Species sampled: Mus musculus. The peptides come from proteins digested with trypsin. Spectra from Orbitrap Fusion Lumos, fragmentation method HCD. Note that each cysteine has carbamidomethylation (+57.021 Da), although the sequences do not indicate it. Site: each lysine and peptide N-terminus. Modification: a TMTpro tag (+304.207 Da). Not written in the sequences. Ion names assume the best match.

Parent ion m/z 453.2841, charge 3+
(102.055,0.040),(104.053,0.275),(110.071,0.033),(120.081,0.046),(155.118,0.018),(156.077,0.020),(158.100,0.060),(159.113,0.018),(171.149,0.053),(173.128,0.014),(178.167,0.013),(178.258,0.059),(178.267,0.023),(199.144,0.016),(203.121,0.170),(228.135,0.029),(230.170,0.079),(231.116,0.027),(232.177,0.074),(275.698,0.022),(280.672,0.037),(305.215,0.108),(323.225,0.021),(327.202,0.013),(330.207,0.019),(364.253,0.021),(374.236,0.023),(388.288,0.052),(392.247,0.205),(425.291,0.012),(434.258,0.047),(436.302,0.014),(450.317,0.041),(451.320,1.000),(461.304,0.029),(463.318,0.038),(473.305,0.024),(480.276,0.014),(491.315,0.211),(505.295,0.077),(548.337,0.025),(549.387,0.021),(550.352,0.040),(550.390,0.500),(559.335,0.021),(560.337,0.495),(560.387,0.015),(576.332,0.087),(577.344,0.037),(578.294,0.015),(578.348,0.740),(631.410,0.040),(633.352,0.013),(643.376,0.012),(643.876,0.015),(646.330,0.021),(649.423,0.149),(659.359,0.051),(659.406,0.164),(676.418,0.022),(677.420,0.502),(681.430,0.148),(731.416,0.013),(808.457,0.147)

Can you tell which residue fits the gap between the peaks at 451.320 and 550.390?
The spacing of 99.070 matches valine (V), whose residue mass is 99.068.

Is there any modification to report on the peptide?
No modifications to list.

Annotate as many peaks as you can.
104.053: imm M | 203.121: internal-VM-28 | 231.116: internal-VM | 275.698: y2^2+ | 305.215: whole tag | 364.253: a1 | 392.247: b1 | 451.320: y1 | 463.318: a2 | 473.305: b2-18 | 491.315: b2 | 550.352: a3 | 550.390: y2 | 560.337: b3-18 | 578.348: b3 | 649.423: a4 | 659.406: b4-18 | 677.420: b4 | 681.430: y3 | 808.457: b5

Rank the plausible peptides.
SVSVMVK [very likely, 95%]